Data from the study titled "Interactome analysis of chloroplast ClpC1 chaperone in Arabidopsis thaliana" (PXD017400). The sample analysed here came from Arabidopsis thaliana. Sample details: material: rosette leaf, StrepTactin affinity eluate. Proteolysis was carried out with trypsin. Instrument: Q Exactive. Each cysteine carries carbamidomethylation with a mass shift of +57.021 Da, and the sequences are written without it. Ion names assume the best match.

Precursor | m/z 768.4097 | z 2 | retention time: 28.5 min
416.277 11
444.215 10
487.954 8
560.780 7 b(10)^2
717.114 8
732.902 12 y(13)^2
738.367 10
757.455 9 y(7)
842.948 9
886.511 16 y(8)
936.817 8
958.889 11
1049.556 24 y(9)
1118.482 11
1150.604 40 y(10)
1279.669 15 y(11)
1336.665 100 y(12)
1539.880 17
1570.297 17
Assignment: AKGETYEEIVGLAR
ID confidence: confident, 99%
Elemental formula: C67H110N18O23
Calculated monoisotopic mass: 1534.7991 Da
Precursor error: +3.7 ppm
Explained intensity: 65%
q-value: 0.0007
Measured neutral mass: 1534.805 Da